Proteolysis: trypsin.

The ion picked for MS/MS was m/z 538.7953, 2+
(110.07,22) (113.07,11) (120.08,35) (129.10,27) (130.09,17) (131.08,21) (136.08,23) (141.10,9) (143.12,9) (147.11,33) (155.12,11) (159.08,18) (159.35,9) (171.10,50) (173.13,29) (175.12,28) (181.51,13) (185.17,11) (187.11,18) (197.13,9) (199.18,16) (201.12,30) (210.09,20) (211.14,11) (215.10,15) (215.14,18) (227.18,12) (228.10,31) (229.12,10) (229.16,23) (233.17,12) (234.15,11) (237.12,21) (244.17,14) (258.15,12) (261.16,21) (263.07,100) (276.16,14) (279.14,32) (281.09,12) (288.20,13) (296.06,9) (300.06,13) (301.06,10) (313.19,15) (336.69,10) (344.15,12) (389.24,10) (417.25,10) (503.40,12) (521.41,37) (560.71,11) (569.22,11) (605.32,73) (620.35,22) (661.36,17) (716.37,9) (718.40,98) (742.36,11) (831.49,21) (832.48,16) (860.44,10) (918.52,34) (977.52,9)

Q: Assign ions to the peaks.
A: y1-H2O at 129.10, y1-NH3 at 130.09, a2 at 131.08, y1 at 147.11, b2 at 159.08, b3-H2O at 228.10, y2-H2O at 258.15, y2 at 276.16, y3 at 389.24, y5 at 605.32, y6 at 718.40, y7 at 831.49, y8 at 918.52

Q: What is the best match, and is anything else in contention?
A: GTSLISELEK - 99%

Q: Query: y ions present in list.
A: y1, y2, y3, y5, y6, y7 and y8.

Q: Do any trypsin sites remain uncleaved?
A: Missed cleavages: none.